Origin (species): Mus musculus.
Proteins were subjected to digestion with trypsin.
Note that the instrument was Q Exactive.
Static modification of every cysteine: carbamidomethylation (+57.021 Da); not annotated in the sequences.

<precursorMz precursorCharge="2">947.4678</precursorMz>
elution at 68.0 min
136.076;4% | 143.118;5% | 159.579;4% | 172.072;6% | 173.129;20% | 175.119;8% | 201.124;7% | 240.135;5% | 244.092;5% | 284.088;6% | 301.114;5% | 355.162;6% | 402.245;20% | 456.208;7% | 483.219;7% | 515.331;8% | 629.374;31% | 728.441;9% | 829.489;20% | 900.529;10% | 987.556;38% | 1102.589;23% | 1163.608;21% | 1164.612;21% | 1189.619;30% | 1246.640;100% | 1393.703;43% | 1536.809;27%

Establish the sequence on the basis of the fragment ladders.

Charge 2+ and m/z 947.4678 put the neutral mass of the precursor at 1892.921 Da.

y ions: C-terminus first, starting mass water plus a proton (19.018):
y1 175.119: +156.101 = R
y3 402.245: +227.126 = tentatively A + R, or L/I + N, or Q + V, order unknown
y4 515.331: +113.086 = L/I
y5 629.374: +114.043 = N
y6 728.441: +99.067 = V
y7 829.489: +101.048 = T
y8 900.529: +71.040 = A
y9 987.556: +87.027 = S
y10 1102.589: +115.033 = D
y11 1189.619: +87.030 = S
y12 1246.640: +57.021 = G
y13 1393.703: +147.063 = F
How far from the last y ion to MH+? 500.23 = a gap of unknown composition

So far the sequence reads (500.23 Da)FGSDSATVNL(227.126 Da)R, with masses in place of the unread parts. Mass does not tell L from I, so L stands for either.

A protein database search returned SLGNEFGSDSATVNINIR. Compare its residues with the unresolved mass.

SLGNE weighs 500.223, for the gap of 500.23.
NI weighs 227.127, for the gap of 227.126.
Its calculated mass is 1892.923 Da, and the precursor gives 1892.921.

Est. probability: 0.99
What each peak is: [(172.072, "internal GN"), (173.129, "a2"), (175.119, "y1"), (201.124, "b2"), (240.135, "b3-H2O"), (244.092, "internal NE"), (301.114, "internal GNE"), (355.162, "b4-NH3"), (402.245, "y3"), (483.219, "b5-H2O"), (515.331, "y4"), (629.374, "y5"), (728.441, "y6"), (829.489, "y7"), (900.529, "y8"), (987.556, "y9"), (1102.589, "y10"), (1189.619, "y11"), (1246.640, "y12"), (1393.703, "y13")]